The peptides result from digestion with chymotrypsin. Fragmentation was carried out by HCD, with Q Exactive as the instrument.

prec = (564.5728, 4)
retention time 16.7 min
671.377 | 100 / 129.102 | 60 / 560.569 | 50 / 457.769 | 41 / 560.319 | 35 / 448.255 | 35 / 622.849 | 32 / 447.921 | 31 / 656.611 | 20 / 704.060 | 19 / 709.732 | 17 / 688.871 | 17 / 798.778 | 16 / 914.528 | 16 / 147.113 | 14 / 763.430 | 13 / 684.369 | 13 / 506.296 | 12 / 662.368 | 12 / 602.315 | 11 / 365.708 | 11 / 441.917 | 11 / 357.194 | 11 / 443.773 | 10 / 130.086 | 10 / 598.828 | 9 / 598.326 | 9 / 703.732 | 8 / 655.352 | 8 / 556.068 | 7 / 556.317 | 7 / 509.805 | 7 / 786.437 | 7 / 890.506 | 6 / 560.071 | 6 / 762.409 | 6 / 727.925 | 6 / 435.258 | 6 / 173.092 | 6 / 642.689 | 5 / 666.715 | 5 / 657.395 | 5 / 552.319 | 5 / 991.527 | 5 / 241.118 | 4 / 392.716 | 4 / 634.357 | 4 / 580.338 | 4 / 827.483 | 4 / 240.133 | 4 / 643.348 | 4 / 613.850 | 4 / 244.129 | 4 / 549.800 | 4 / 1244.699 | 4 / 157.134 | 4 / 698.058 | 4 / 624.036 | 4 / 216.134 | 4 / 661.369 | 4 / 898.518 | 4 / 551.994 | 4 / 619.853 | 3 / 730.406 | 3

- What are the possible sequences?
  KEESKKALPPEKKQNTGSKK
Conf.: 99%

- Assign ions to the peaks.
    129.10 y1-H2O
  130.09 y1-NH3
  147.11 y1
  216.13 internal SK
  240.13 b2-H2O
  241.12 b2-NH3
  357.19 b6-NH3++
  365.71 b6++
  392.72 b7-NH3++
  447.92 y12+++
  448.26 y12+++ iso1
  457.77 b8++
  506.30 b9++
  509.81 y9++
  551.99 y15+++
  560.07 precursor-H2O++++
  560.32 precursor-NH3++++
  560.57 precursor-NH3++++ iso1
  602.32 b5
  613.85 y11-H2O++
  622.85 y11++
  634.36 y6
  662.37 y12-H2O++
  666.72 y18+++
  671.38 y12++
  703.73 b19+++
  704.06 b19+++ iso1
  709.73 y19+++
  727.93 y13++
  730.41 b6
  762.41 y7
  763.43 y14++
  827.48 y15++
  890.51 y8
  914.53 b8
  1244.70 y11

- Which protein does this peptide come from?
  Heterogeneous nuclear ribonucleoprotein U (HNRNPU, Q00839), residues 670 to 689.

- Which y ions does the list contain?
  y1, y6, y7, y8, y9, y11, y12, y13, y14, y15, y18 and y19.